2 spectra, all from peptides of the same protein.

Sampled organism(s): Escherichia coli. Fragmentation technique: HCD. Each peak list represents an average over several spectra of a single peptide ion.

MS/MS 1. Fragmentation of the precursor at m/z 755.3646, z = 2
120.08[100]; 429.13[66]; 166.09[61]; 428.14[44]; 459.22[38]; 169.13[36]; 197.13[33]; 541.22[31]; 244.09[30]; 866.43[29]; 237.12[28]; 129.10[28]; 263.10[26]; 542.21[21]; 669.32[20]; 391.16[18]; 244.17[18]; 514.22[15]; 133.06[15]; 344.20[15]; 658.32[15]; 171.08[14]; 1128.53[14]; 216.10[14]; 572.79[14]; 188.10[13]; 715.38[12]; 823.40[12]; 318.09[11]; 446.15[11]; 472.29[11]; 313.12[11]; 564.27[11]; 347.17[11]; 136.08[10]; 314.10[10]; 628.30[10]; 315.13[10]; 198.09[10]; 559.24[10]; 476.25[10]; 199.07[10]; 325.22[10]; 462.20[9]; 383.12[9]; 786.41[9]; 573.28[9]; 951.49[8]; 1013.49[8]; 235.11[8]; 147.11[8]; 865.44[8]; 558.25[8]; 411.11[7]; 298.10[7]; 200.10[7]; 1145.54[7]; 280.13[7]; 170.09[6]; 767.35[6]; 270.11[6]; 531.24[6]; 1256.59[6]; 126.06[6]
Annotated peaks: 166.09 = y1 +F, 237.12 = y2 +A, 823.40 = y7, 951.49 = y8 +K, 476.25 = y8 2+, 216.10 = b2 +QS, 446.15 = b4 +DD, 559.24 = b5 +L, 1145.54 = b10, 573.28 = b10 2+, 347.17 = y3-H2O, 462.20 = y4-H2O, 198.09 = b2-H2O, 199.07 = b2-NH3, 313.12 = b3-H2O, 314.10 = b3-NH3, 428.14 = b4-H2O, 429.13 = b4-NH3, 541.22 = b5-H2O, 542.21 = b5-NH3, 669.32 = b6-H2O, 767.35 = b7-NH3, 865.44 = b8-H2O, 866.43 = b8-NH3, 1013.49 = b9-NH3, 1128.53 = b10-NH3, 564.27 = b10-H2O 2+, 1256.59 = b11-NH3, 628.30 = b11-H2O 2+, 188.10 = a2, 531.24 = a5, 169.13 = internal-PV-CO, 197.13 = internal-PV, 200.10 = internal-QA, 235.11 = internal-FD-CO, 244.09 = internal-DQ, 263.10 = internal-FD, 315.13 = internal-DQA, 318.09 = internal-SDD, 325.22 = internal-KPV, 344.20 = internal-PVF, 391.16 = internal-FDQ, 459.22 = internal-PVFD, 472.29 = internal-KPVF, 658.32 = internal-PVFDQA, 120.08 = imm(F)
Proposed peptide: QSDDLKPVFDQAF
P(correct): 0.99

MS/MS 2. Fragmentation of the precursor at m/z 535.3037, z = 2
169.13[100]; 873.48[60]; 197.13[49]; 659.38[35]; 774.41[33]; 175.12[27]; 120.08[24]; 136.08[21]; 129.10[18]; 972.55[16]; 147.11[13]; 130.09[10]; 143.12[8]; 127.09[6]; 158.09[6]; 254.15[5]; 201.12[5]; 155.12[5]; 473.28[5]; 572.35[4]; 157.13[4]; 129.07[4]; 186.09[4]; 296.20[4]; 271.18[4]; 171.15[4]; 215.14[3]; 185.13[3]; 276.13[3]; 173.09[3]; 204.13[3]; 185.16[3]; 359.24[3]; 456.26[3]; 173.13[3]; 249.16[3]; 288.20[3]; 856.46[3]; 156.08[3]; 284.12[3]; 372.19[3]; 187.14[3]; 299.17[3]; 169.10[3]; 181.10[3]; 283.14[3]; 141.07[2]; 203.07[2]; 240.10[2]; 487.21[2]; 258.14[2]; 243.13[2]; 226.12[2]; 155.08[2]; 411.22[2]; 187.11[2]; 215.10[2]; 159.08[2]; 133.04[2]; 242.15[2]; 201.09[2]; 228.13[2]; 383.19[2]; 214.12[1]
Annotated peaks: 175.12 = y1 +R, 288.20 = y2 +I, 359.24 = y3 +A, 473.28 = y4 +N, 572.35 = y5 +V, 659.38 = y6 +S, 774.41 = y7 +D, 873.48 = y8 +V, 972.55 = y9 +V, 197.13 = b2 +PV, 296.20 = b3 +V, 411.22 = b4 +D, 158.09 = y1-NH3, 271.18 = y2-NH3, 456.26 = y4-NH3, 169.13 = a2, 157.13 = internal-AI-CO, 169.10 = internal-SV-H2O, 185.13 = internal-AI, 186.09 = internal-NA, 187.11 = internal-SV, 203.07 = internal-DS, 214.12 = internal-VN, 215.10 = internal-VD, 299.17 = internal-NAI, 372.19 = internal-SVNA
Proposed peptide: PVVDSVNAIR
P(correct): 0.99

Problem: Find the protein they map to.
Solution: Uncharacterized protein YiaF (yiaF, P0ADK0).

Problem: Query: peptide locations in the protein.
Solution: PVVDSVNAIR (90-99), QSDDLKPVFDQAF (141-153).

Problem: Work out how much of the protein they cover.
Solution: In residues: 23 of 236, or 10%.